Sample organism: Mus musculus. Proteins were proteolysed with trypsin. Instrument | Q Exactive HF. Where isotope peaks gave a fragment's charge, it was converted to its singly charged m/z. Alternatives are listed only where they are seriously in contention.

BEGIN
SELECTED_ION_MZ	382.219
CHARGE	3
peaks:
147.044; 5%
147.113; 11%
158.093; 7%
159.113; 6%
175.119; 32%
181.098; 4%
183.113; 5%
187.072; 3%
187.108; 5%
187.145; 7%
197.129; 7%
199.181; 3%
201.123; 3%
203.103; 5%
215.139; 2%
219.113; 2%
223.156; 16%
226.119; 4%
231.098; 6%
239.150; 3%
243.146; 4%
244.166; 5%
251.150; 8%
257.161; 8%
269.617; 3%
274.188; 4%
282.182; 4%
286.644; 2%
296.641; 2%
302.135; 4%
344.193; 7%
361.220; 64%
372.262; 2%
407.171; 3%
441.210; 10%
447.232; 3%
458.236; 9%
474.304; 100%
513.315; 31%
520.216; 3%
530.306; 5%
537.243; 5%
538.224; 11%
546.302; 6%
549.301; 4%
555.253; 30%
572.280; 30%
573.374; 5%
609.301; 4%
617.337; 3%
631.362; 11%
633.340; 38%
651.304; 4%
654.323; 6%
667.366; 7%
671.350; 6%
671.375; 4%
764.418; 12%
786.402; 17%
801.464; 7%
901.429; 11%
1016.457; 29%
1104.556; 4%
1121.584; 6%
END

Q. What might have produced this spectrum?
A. KNTNNVISVR
Est. probability: 99%

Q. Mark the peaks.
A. 474.304 -> y(4), 361.220 -> y(3), 175.119 -> y(1), 555.253 -> b(5)-NH3, 572.280 -> b(5), 441.210 -> b(4)-NH3, 458.236 -> b(4), 257.161 -> y(2)-NH3, 801.464 -> y(7), 344.193 -> b(3), 158.093 -> y(1)-NH3, 159.113 -> int(SV-CO), 654.323 -> b(6)-NH3, 671.350 -> b(6), 187.108 -> int(SV), 183.113 -> int(IS-H2O), 573.374 -> y(5), 243.146 -> b(2), 274.188 -> y(2), 226.119 -> b(2)-NH3, 201.123 -> int(IS), 286.644 -> b(5)^2

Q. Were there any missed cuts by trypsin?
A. 1 (after K1).

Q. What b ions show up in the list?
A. b2, b3, b4, b5 and b6.

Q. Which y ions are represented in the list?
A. y1, y2, y3, y4, y5 and y7.